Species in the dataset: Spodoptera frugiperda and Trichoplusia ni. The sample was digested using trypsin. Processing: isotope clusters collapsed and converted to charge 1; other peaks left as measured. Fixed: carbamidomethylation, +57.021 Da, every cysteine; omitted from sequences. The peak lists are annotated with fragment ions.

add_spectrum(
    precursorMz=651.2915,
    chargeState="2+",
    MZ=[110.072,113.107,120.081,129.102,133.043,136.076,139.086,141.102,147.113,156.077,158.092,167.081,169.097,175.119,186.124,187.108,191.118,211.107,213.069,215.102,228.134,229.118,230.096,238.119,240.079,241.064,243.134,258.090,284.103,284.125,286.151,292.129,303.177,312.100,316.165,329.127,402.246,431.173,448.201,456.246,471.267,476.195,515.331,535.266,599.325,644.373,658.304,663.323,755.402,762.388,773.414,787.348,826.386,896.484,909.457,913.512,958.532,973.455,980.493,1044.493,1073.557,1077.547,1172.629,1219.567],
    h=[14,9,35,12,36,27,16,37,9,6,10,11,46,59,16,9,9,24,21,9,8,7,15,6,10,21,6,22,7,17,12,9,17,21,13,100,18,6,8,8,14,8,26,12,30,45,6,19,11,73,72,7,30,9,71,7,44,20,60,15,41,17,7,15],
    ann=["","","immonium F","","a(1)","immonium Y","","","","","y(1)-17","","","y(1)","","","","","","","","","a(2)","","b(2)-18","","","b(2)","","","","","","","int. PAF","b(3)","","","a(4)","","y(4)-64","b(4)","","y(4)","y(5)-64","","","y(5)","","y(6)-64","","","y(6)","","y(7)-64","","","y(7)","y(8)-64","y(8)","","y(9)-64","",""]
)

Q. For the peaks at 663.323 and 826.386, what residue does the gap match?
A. The residue mass of tyrosine (Y) is 163.063, which matches the gap of 163.063.

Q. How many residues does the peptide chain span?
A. Peptide length = 10 residues.

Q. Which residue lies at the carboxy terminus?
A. Arginine, i.e. R.

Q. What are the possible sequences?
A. CPAFYQNM(ox)VR, probability 99%

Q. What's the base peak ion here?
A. m/z 329.127 is labelled b(3), which refers to the first 3 residues (CPA), charge 1+.